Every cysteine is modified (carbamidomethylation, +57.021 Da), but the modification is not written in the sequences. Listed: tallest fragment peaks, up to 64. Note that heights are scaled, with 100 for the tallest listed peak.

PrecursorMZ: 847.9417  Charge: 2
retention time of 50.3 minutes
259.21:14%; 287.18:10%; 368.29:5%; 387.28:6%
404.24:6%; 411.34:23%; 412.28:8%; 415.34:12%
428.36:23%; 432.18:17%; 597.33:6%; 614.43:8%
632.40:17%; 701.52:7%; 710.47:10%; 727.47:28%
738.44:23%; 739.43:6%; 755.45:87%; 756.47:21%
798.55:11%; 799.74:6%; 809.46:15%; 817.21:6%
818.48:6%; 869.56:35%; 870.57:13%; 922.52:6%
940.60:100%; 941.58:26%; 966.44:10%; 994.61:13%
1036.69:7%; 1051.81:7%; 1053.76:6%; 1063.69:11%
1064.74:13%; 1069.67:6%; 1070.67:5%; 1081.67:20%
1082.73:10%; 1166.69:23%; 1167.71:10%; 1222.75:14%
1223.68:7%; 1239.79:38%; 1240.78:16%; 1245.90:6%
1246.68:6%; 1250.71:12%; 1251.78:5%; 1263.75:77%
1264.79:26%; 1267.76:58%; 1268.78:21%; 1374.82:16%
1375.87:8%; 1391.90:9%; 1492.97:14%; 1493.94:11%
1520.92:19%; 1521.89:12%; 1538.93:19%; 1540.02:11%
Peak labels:
428.36	y4+
614.43	y5+ +W
701.52	y6+ +S
869.56	y8+ +PA
940.60	y9+ +A
1069.67	y10+ +E
1166.69	y11+ +P
1263.75	y12+ +P
632.40	y12++
1391.90	y13+ +Q
1538.93	y14+ +F
432.18	b3+ +RFQ
755.45	b6+ +PPE
994.61	b9+ +APA
1081.67	b10+ +S
1267.76	b11+ +W
1520.92	b14+ +PGV
411.34	y4-NH3+
597.33	y5-NH3+
922.52	y9-H2O+
1246.68	y12-NH3+
1374.82	y13-NH3+
287.18	b2-NH3+
415.34	b3-NH3+
738.44	b6-NH3+
809.46	b7-NH3+
1063.69	b10-H2O+
1250.71	b11-NH3+
404.24	a3+
727.47	a6+
798.55	a7+
1053.76	a10+
412.28	y4-NH3+ isotope
739.43	b6-NH3+ isotope
756.47	b6+ isotope
870.57	y8+ isotope
941.58	y9+ isotope
1070.67	y10+ isotope
1082.73	b10+ isotope
1167.71	y11+ isotope
1251.78	b11-NH3+ isotope
1264.79	y12+ isotope
1268.78	b11+ isotope
1375.87	y13-NH3+ isotope
1540.02	y14+ isotope
Possible identities:
#1 RFQPPEAPASWPGVR	99%
Modified residues: none; Formula: C78H115N23O20; Mass error: -0.0 ppm; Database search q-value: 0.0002; Observed mass: 1693.869 Da; Order taken from the database: P8-A9, P12-V14

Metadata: The proteins underwent trypsin digestion. Fragment masses are of low resolution, good to about 0.5 m/z.